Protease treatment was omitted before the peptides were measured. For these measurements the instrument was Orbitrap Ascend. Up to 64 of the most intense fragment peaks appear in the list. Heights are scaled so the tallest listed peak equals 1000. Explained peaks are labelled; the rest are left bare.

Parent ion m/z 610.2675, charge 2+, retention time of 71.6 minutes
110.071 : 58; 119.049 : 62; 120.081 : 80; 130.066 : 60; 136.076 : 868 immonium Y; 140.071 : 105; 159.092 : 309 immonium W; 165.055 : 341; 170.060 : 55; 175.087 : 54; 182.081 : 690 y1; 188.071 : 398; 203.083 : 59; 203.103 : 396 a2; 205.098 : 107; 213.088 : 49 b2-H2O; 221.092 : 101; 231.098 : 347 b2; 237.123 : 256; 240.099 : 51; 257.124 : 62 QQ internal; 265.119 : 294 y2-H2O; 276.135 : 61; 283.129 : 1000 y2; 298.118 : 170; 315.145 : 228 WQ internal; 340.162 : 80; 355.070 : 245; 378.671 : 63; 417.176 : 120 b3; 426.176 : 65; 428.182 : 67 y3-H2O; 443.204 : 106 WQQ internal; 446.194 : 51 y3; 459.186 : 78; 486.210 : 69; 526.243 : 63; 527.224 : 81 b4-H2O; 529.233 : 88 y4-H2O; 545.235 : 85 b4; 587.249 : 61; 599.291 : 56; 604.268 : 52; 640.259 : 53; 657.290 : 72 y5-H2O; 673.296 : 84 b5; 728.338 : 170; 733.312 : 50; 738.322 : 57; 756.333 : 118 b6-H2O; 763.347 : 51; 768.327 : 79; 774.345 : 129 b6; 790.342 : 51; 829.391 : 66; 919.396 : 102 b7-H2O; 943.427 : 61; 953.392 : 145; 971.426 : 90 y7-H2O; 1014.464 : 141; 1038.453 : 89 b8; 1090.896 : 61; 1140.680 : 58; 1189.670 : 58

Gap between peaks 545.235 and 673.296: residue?
They sit 128.061 apart, and that matches glutamine (Q) (residue mass 128.059).

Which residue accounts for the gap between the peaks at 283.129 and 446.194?
The gap is 163.065, which matches tyrosine (Y), residue mass 163.063.

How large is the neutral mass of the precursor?
Result 1218.520 Da; calc: (m/z − 1.00728) × 2.

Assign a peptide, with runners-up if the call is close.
{"TEWQQTYTY": "99%"}